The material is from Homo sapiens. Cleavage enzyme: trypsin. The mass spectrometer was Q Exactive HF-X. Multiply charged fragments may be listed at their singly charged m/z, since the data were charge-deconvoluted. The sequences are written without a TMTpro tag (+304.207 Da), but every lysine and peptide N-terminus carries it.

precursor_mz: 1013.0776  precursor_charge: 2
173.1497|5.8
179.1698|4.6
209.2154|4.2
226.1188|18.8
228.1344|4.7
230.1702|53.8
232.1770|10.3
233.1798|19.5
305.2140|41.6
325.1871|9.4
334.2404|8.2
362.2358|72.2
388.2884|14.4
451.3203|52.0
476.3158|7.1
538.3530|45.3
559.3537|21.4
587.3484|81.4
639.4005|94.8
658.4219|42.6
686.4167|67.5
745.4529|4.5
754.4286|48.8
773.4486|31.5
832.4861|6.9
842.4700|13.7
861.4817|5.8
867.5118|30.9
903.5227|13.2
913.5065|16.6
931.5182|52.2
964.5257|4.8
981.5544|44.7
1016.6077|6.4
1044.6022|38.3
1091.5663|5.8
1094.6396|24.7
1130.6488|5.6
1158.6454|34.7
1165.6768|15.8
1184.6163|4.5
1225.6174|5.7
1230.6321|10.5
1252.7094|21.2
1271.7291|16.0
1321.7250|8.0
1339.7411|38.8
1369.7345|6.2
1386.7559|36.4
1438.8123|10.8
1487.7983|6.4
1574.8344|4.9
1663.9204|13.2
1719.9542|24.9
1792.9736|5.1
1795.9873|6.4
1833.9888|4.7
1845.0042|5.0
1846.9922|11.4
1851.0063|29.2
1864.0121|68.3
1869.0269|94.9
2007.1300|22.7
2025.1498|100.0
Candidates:
1) GPQVSSALNLDTSK, secure
Modified residues: only the fixed ones
Molecular formula: C75[13C]14H151N19[15N]4O29
Mass error: +0.4 ppm
Bonds covered: 12 of 13
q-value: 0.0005
Neutral mass: 2024.141 Da
Peak annotations: [(451.3203, "y(1)"), (538.3530, "y(2)"), (639.4005, "y(3)"), (754.4286, "y(4)"), (867.5118, "y(5)"), (981.5544, "y(6)"), (1094.6396, "y(7)"), (1165.6768, "y(8)"), (1252.7094, "y(9)"), (1339.7411, "y(10)"), (1438.8123, "y(11)"), (1663.9204, "y(13)"), (362.2358, "b(1)"), (587.3484, "b(3)"), (686.4167, "b(4)"), (773.4486, "b(5)"), (931.5182, "b(7)"), (1044.6022, "b(8)"), (1158.6454, "b(9)"), (1271.7291, "b(10)"), (1386.7559, "b(11)"), (1487.7983, "b(12)"), (1574.8344, "b(13)"), (964.5257, "y(6)-NH3"), (1321.7250, "y(10)-H2O"), (842.4700, "b(6)-H2O"), (913.5065, "b(7)-H2O"), (1369.7345, "b(11)-NH3"), (334.2404, "a(1)"), (559.3537, "a(3)"), (658.4219, "a(4)"), (745.4529, "a(5)"), (903.5227, "a(7)"), (1016.6077, "a(8)"), (1130.6488, "a(9)"), (2025.1498, "parent"), (226.1188, "int. PQ"), (228.1344, "int. QV"), (325.1871, "int. PQV"), (305.2140, "intact tag")]